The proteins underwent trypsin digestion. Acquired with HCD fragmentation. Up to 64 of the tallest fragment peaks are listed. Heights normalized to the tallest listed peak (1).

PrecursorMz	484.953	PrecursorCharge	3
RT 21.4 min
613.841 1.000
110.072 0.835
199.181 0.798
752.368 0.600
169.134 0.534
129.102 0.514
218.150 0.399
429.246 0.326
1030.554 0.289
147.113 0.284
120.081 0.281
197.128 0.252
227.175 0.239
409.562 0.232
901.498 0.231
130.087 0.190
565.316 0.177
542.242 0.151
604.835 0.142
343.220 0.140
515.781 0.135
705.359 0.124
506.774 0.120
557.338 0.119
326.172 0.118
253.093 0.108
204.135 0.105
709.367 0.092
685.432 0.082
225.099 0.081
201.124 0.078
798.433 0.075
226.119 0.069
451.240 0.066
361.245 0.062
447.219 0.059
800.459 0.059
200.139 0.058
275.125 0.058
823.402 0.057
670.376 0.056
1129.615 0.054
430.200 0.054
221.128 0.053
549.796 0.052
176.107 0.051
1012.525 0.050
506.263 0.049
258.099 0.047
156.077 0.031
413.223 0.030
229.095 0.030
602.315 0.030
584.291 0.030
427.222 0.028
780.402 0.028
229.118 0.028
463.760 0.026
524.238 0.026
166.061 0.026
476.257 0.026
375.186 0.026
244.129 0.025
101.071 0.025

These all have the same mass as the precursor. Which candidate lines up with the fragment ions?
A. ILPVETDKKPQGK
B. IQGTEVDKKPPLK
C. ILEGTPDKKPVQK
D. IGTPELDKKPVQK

A
Matching the b and y ions to the spectrum gives 15 for A, 2 for B, 4 for C and 2 for D.

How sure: 99%
Assigned peaks: 613.841 y11++, 199.181 a2, 169.134 int. PV-CO, 129.102 y1-H2O, 429.246 y4, 1030.554 y9, 147.113 y1, 197.128 int. PV, 227.175 b2, 409.562 y11+++, 901.498 y8, 130.087 y1-NH3, 565.316 y10++, 542.242 int. PVETD, 604.835 y11-H2O++, 343.220 y6++, 515.781 y9++, 506.774 y9-H2O++, 557.338 y5, 326.172 int. PVE, 204.135 y2, 685.432 y6, 201.124 int. VE-CO, 226.119 int. PQ, 800.459 y7, 670.376 y12++, 1129.615 y10, 1012.525 y9-H2O, 427.222 int. PVET, 229.118 int. VE, 244.129 int. DK, 101.071 Imm-Q